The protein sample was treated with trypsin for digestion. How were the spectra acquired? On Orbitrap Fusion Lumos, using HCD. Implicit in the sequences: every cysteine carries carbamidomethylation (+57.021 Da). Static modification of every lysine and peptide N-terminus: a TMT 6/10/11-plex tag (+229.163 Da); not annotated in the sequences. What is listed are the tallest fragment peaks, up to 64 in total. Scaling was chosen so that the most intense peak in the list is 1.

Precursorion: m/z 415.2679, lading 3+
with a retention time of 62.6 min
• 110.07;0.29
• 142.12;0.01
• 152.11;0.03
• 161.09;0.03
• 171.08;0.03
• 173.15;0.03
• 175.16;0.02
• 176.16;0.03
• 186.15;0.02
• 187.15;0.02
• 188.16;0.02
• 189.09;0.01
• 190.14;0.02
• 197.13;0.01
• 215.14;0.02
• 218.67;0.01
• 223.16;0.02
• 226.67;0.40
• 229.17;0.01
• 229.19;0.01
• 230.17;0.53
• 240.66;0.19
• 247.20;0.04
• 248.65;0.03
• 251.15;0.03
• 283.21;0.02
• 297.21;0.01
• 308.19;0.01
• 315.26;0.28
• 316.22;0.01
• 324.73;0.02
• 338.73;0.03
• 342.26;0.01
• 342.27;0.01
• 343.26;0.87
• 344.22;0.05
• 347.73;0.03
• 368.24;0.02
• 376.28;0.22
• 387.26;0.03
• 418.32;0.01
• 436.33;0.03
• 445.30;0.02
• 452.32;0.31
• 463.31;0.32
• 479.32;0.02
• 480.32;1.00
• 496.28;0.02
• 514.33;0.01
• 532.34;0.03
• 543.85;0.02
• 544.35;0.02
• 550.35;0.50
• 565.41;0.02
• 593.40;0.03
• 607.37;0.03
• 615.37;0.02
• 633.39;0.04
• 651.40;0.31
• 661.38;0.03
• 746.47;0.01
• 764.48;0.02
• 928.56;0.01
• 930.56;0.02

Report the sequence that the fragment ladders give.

The precursor is at m/z 415.2679, its charge is 3+, and its neutral mass is 1242.782 Da.

y series, read from the C-terminus, beginning at water plus a proton (19.018):
y1 376.28: +357.26 = K(+229.16)
y2 463.31: +87.03 = S
y3 550.35: +87.04 = S
y4 651.40: +101.05 = T
y5 764.48: +113.08 = L/I
Gap between the last y ion and the whole peptide (MH+): 479.31 = a gap, perhaps H + L/I, after taking off the terminal +229.16

b series read N-terminus first; origin at a proton (1.007):
b1 343.26: +342.25 = L/I with the terminal +229.16
b2 480.32: +137.06 = H
b3 593.40: +113.08 = L/I

For the matched peptide, LHLTSSK, the calculated mass is 1242.770 Da. Caveat: nothing in these steps tells L from I.

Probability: 99%
Identified fragments:
mz,ion
110.07,immonium H
161.09,int. TS-28
171.08,int. TS-18
187.15,int. LT-28
189.09,int. TS
197.13,int. LT-18
215.14,int. LT
223.16,y2-18^2
230.17,whole tag
240.66,b2^2
251.15,int. HL
297.21,b3^2
315.26,a1
338.73,b4-18^2
343.26,b1
347.73,b4^2
376.28,y1
445.30,y2-18
452.32,a2
463.31,y2
480.32,b2
532.34,y3-18
550.35,y3
565.41,a3
593.40,b3
633.39,y4-18
651.40,y4
746.47,y5-18
764.48,y5